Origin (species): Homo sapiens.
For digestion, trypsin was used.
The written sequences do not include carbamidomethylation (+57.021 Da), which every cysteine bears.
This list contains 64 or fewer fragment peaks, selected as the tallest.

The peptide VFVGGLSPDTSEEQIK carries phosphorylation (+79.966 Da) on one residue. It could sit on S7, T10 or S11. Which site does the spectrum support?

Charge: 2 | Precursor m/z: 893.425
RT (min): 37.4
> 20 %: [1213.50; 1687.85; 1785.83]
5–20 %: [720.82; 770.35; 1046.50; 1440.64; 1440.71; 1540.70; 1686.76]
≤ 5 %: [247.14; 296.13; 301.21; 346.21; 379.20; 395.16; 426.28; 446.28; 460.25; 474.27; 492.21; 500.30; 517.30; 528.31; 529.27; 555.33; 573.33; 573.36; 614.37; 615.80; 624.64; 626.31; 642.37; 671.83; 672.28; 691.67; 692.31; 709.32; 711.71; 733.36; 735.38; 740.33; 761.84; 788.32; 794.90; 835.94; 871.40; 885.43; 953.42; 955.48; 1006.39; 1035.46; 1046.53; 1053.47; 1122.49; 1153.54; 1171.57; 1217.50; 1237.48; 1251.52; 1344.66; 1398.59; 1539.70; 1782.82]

Site assignment: S7 (VFVGGLS[+79.9663]PDTSEEQIK). With the modification on S7 there is a fit to b(7) at 740.33 and y(9) at 1046.50; with it on T10 there is not. Ion evidence (b(7) at 740.33, y(9) at 1046.50 and b(10) at 1053.47) fits S7, not S11.

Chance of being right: 99%
Ion assignments: 247.14 b(2); 346.21 b(3); 460.25 b(5); 517.30 y(4); 555.33 b(6)-H2O; 573.33 b(6); 642.37 b(7)-H3PO4; 671.83 y(13)-H3PO4 2+; 692.31 y(12) 2+; 720.82 y(13) 2+; 733.36 y(6); 740.33 b(7); 761.84 y(14)-NH3 2+; 770.35 y(14) 2+; 794.90 y(15)-H3PO4 2+; 955.48 b(10)-H3PO4; 1035.46 b(10)-H2O; 1046.50 y(9); 1053.47 b(10); 1122.49 b(11)-H2O; 1171.57 b(12)-H3PO4; 1213.50 y(10); 1251.52 b(12)-H2O; 1398.59 b(13); 1440.64 y(13); 1539.70 y(14); 1686.76 y(15); 1785.83 precursor